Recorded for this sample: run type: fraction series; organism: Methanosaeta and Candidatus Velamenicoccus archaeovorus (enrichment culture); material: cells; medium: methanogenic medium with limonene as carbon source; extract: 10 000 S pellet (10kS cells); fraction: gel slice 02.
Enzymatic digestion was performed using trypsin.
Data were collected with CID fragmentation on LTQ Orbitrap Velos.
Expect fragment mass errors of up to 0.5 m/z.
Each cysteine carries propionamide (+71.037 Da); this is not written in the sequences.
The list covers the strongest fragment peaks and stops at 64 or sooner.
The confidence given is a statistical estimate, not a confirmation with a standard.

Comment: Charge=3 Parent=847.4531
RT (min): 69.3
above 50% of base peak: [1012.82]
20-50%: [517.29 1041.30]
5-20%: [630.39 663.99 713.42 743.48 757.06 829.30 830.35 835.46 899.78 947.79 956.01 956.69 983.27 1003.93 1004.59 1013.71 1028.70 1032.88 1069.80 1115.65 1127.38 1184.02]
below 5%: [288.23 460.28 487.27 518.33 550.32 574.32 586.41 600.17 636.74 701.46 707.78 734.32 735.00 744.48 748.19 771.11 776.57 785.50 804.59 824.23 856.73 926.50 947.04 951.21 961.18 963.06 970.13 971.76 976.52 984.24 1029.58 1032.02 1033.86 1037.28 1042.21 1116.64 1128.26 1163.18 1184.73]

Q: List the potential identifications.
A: {"NLVRPFADGEVGAVSGDLILGGDLR": "99%"}

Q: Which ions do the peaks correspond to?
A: 288.23 = y(2); 460.28 = y(4); 517.29 = y(5); 518.33 = y(5) M+1; 550.32 = b(10)^2; 630.39 = y(6); 713.42 = b(14)^2; 743.48 = y(7); 744.48 = y(7) M+1; 757.06 = b(15)^2; 785.50 = b(16)^2; 899.78 = b(18)^2; 956.01 = b(19)^2; 1012.82 = b(20)^2; 1028.70 = y(10); 1041.30 = b(21)^2; 1069.80 = b(22)^2; 1115.65 = y(11); 1116.64 = y(11) M+1; 1127.38 = b(23)^2

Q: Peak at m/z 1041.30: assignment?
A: m/z 1041.30 represents b(21)^2, namely the first 21 residues (NLVRPFADGEVGAVSGDLILG), charge 2+.

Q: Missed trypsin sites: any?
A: Zero.